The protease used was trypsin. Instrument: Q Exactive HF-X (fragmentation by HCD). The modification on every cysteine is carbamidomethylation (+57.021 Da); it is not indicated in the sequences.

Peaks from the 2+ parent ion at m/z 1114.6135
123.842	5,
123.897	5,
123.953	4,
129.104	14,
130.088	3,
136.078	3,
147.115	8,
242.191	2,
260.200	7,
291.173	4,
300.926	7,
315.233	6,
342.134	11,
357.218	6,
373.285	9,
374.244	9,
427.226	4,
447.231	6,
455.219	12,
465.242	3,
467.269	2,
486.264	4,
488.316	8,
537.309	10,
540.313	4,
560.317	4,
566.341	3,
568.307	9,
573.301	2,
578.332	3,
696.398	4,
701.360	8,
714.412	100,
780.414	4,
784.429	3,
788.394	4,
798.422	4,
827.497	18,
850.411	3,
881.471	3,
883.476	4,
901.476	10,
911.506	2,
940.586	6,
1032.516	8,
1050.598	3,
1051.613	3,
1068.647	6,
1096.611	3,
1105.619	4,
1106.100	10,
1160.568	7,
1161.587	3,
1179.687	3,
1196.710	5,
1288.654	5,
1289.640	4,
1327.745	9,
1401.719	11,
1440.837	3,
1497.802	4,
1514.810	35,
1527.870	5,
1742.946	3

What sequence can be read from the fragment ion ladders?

The precursor at m/z 1114.6135, charge 2+, has a neutral mass of 2227.212 Da.

The y-ion series, read from the C-terminus, with a start of 19.018 (water plus a proton):
y1 147.115: +128.097 = K
y2 260.200: +113.085 = L/I
y3 373.285: +113.085 = L/I
y4 488.316: +115.031 = D
y6 714.412: +226.096 = a gap consistent with E + P
y7 827.497: +113.085 = L/I
y8 940.586: +113.089 = L/I
y9 1068.647: +128.061 = Q
y10 1196.710: +128.063 = Q
y11 1327.745: +131.035 = M
y12 1440.837: +113.092 = L/I
y13 1527.870: +87.033 = S
y15 1742.946: +215.076 = a gap consistent with N + T, or Q + S
Intact peptide (MH+) less the final y ion: 485.27 = an unassigned stretch

b series | from N-terminus | start H+ (1.007):
b2 242.191: +241.184 = a gap consistent with K + L/I
b3 357.218: +115.027 = D
b4 486.264: +129.046 = E
b5 573.301: +87.037 = S
b6 701.360: +128.059 = Q
b7 788.394: +87.034 = S
b8 901.476: +113.082 = L/I
b9 1032.516: +131.040 = M
b10 1160.568: +128.052 = Q
b12 1401.719: +241.151 = a gap consistent with L/I + Q
b13 1514.810: +113.091 = L/I

Together the steps give {241.184}DESQSLMQQLL{226.096}DLLK, with each open stretch written as its mass. L = Leu or Ile.

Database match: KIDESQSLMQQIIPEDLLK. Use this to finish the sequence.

241.184: KI, 241.179 by calculation
226.096: PE, 226.095 by calculation
Calculated mass 2227.177 Da; observed 2227.212 Da.

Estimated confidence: firm
Labelled peaks:
y1	147.115
y2	260.200
y3	373.285
y4	488.316
y6	714.412
y7	827.497
y8	940.586
y9	1068.647
y10	1196.710
y11	1327.745
y12	1440.837
y13	1527.870
y15	1742.946
b2	242.191
b3	357.218
b4	486.264
b5	573.301
b6	701.360
b7	788.394
b8	901.476
b9	1032.516
b10	1160.568
b11	1288.654
b12	1401.719
b13	1514.810
y1-H2O	129.104
y1-NH3	130.088
y6-H2O	696.398
y9-NH3	1051.613
y10-NH3	1179.687
b8-H2O	883.476
precursor-H2O++	1105.619
precursor-NH3++	1106.100
int PED	342.134
int IPED	455.219
int PEDLL	568.307